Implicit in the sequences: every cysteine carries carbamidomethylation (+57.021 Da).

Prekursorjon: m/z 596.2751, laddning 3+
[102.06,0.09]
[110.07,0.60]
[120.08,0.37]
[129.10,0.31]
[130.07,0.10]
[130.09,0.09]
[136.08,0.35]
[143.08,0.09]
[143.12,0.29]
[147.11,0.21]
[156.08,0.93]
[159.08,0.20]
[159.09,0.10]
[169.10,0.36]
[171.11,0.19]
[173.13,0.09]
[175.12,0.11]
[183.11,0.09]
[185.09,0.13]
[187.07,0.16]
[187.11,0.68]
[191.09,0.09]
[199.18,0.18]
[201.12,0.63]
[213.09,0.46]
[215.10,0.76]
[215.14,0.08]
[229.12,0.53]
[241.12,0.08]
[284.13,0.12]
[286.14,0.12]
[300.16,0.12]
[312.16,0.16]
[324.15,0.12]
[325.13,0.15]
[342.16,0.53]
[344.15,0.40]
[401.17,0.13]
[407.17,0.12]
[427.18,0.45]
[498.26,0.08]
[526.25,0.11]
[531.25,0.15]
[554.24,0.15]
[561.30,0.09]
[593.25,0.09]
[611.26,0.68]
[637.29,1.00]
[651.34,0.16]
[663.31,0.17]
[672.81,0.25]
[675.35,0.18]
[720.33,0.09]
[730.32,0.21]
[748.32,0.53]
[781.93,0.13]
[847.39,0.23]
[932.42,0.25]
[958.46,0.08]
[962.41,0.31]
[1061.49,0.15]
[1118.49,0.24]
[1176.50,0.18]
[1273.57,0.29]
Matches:
  VDIN(deam)APDVDVHGPDWH (prob. 99%)
Modified residues: deamidation on N4 | Calculated monoisotopic mass: 1785.7958 Da | Intensity explained: 73% | Bonds covered: 13 of 15 | Protein: Neuroblast differentiation-associated protein AHNAK (AHNAK, Q09666) | Species: Homo sapiens | Precursor neutral mass: 1785.803 Da
Peaks accounted for:
[102.06,0.09] ?
[110.07,0.60] imm(H)
[120.08,0.37] ?
[129.10,0.31] ?
[130.07,0.10] ?
[130.09,0.09] ?
[136.08,0.35] ?
[143.08,0.09] ?
[143.12,0.29] ?
[147.11,0.21] ?
[156.08,0.93] y1
[159.08,0.20] int. N(deam)A-CO
[159.09,0.10] imm(W)
[169.10,0.36] int. AP
[171.11,0.19] ?
[173.13,0.09] ?
[175.12,0.11] ?
[183.11,0.09] ?
[185.09,0.13] int. PD-CO
[187.07,0.16] int. N(deam)A
[187.11,0.68] a2
[191.09,0.09] ?
[199.18,0.18] ?
[201.12,0.63] int. DI-CO
[213.09,0.46] int. PD
[215.10,0.76] b2
[215.14,0.08] ?
[229.12,0.53] int. DI
[241.12,0.08] ?
[284.13,0.12] int. N(deam)AP
[286.14,0.12] ?
[300.16,0.12] int. IN(deam)A
[312.16,0.16] int. PDV
[324.15,0.12] y2-H2O
[325.13,0.15] ?
[342.16,0.53] y2
[344.15,0.40] int. DIN(deam)
[401.17,0.13] ?
[407.17,0.12] int. HGPD
[427.18,0.45] int. PDVD
[498.26,0.08] ?
[526.25,0.11] int. PDVDV
[531.25,0.15] y9++
[554.24,0.15] y4
[561.30,0.09] ?
[593.25,0.09] y5-H2O
[611.26,0.68] y5
[637.29,1.00] y11++
[651.34,0.16] ?
[663.31,0.17] int. PDVDVH
[672.81,0.25] y12++
[675.35,0.18] ?
[720.33,0.09] ?
[730.32,0.21] y13++
[748.32,0.53] y6
[781.93,0.13] ?
[847.39,0.23] y7
[932.42,0.25] ?
[958.46,0.08] ?
[962.41,0.31] y8
[1061.49,0.15] y9
[1118.49,0.24] ?
[1176.50,0.18] y10
[1273.57,0.29] y11

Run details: The sample originates from Homo sapiens. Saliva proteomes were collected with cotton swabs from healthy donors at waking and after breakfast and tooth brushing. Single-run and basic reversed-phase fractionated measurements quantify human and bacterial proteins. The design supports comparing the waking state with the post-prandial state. Conditions of this sample: material: saliva; clinical group: healthy. Fragmentation = HCD.